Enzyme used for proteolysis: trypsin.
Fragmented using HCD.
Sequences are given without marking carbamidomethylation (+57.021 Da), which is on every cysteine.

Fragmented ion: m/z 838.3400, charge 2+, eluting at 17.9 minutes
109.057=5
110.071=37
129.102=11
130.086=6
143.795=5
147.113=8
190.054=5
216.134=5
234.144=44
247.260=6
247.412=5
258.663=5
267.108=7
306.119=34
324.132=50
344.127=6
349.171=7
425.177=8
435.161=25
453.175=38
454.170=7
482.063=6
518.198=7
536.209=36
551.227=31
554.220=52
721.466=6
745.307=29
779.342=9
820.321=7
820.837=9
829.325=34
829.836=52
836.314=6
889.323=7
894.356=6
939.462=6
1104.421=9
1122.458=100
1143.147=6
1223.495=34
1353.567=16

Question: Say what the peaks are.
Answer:
  110.071 imm(H)
  129.102 y1-H2O
  130.086 y1-NH3
  147.113 y1
  216.134 y2-H2O
  234.144 y2
  267.108 HE internal
  306.119 b3-H2O
  324.132 b3
  344.127 PMD internal
  349.171 y3
  425.177 a4
  435.161 b4-H2O
  453.175 b4
  536.209 b5-H2O
  551.227 y5
  554.220 b5
  745.307 y13^2
  779.342 y7
  829.325 precursor-H2O^2
  829.836 precursor-NH3^2
  894.356 y8
  1122.458 y10
  1223.495 y11

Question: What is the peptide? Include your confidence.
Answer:
1) EGHETPMDIDSDDSK (prob. 0.99)

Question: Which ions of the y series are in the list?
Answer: y1, y2, y3, y5, y7, y8, y10, y11 and y13.